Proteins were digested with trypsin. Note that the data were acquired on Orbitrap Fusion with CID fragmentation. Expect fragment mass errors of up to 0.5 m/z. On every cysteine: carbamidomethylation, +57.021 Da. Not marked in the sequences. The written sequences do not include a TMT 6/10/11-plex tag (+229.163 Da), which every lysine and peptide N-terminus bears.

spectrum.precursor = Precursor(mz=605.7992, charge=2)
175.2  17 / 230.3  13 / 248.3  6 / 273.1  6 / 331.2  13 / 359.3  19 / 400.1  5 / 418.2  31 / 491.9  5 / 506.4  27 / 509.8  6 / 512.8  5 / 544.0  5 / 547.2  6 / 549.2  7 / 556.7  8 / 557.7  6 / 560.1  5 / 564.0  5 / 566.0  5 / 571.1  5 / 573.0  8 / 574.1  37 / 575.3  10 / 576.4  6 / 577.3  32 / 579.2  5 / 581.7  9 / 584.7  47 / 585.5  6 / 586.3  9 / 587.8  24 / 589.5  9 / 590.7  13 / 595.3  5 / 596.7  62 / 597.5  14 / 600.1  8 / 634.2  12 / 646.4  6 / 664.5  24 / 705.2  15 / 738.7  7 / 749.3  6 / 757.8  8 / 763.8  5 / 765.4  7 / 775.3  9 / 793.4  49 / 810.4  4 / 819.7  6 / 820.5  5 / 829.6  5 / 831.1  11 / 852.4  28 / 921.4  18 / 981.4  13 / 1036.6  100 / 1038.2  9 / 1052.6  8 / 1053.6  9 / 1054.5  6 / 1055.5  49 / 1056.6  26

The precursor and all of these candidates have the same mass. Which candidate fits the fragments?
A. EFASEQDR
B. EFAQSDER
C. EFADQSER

Option A. b and y ions matched in the spectrum: 13 for A, 8 for B and 9 for C.

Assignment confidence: 0.99
Fragment assignments:
1036.6  b7
596.7  precursor-H2O++
793.4  b5
577.3  b3
418.2  y3
852.4  y7
506.4  b2
664.5  b4
359.3  b1
921.4  b6
175.2  y1
331.2  a1
634.2  y5
765.4  a5
547.2  y4
273.1  y2-NH3
646.4  b4-H2O
400.1  y3-H2O